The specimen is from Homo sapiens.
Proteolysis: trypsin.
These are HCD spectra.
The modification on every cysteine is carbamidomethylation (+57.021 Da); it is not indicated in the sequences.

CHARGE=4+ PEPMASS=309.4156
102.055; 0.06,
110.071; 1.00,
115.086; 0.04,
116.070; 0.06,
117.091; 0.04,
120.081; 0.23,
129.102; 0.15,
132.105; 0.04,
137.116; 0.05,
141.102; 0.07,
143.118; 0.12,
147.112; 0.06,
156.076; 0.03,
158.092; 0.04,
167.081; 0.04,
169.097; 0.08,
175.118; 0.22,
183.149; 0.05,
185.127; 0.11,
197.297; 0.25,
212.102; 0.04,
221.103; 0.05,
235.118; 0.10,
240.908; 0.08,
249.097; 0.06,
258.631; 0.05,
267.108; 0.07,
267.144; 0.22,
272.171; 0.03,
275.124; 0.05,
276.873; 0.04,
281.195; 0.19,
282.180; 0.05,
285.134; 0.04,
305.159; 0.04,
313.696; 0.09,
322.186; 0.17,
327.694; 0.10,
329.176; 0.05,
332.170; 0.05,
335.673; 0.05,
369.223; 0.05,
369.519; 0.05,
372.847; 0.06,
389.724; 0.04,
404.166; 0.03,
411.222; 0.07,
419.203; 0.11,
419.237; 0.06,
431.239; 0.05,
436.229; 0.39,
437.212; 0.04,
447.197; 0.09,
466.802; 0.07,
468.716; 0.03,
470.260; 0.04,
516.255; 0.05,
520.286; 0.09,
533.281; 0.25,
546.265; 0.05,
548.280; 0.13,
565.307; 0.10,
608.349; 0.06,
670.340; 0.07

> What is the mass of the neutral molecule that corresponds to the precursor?
Take the m/z, subtract 1.00728, multiply what remains by 4, and you get 1233.633 Da.

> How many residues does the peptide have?
It contains 10 residues.

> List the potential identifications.
1. KGIEHHPNFR, 0.99

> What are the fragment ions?
m/z 102.06: E immonium
m/z 110.07: H immonium
m/z 120.08: F immonium
m/z 141.10: b3-H2O++
m/z 158.09: y1-NH3
m/z 169.10: b2-NH3
m/z 175.12: y1
m/z 212.10: internal PN
m/z 235.12: internal HP
m/z 249.10: internal EH-H2O
m/z 258.63: y4-NH3++
m/z 267.11: internal EH
m/z 267.14: y4++
m/z 275.12: internal HH
m/z 281.20: b3-H2O
m/z 282.18: b3-NH3
m/z 305.16: b8+++
m/z 322.19: y2
m/z 335.67: y5++
m/z 369.52: y9+++
m/z 404.17: internal EHH
m/z 411.22: b4-NH3
m/z 419.20: y3-NH3
m/z 436.23: y3
m/z 437.21: internal GIEH
m/z 516.26: y4-NH3
m/z 533.28: y4
m/z 548.28: b5-NH3
m/z 565.31: b5
m/z 670.34: y5

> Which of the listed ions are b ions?
b5 and b8.

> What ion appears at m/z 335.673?
That peak, m/z 335.673, is y5++: the last 5 residues (HPNFR), charge 2+.

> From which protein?
Bifunctional UDP-N-acetylglucosamine 2-epimerase/N-acetylmannosamine kinase (GNE, Q9Y223), residues 268 to 277.